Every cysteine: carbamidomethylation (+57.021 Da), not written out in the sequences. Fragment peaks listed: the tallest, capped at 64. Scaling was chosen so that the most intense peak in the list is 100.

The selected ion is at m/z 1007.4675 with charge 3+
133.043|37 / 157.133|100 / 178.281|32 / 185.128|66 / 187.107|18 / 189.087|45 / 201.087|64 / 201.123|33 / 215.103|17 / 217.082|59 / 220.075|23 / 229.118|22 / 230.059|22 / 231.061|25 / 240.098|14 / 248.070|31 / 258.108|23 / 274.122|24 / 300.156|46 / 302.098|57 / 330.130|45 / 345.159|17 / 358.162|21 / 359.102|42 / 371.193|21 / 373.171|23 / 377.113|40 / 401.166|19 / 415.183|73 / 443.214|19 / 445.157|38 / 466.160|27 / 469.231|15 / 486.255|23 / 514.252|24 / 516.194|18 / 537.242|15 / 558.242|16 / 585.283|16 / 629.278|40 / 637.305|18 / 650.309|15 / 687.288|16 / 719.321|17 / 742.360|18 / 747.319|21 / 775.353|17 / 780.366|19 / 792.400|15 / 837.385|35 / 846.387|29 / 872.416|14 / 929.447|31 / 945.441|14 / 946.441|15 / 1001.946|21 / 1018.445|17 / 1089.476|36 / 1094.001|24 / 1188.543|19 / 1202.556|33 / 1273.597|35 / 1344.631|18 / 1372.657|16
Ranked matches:
#1 LADDVDLEQVANETHGHVGADLAALCSEA	probable
Calculated monoisotopic mass: 3019.3829 Da; Precursor mass error: -0.7 ppm; Intensity explained: 47%; Bonds covered: 8 of 28; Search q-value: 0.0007; Protein match: Transitional endoplasmic reticulum ATPase (VCP, P55072); Position in protein: 390-418; Neutral mass: 3019.381 Da
Peak annotations: Imm-C(cam) at 133.043, a2 at 157.133, b2 at 185.128, y2-H2O at 201.087, b3 at 300.156, int(ADD) at 302.098, int(DDV) at 330.130, int(ALC) at 345.159, int(DLE) at 358.162, int(CSE-H2O) at 359.102, int(LEQ) at 371.193, int(CSE) at 377.113, int(ADDV) at 401.166, b4 at 415.183, int(DVDL) at 443.214, int(DDVD) at 445.157, y4 at 466.160, a5 at 486.255, b5 at 514.252, b6 at 629.278, b7 at 742.360, b21++ at 1094.001

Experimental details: Sample: Homo sapiens. Digestion protease: trypsin. Peptides were fragmented with HCD and the spectra were recorded on Thermo Orbitrap Fusion Lumos Tribrid.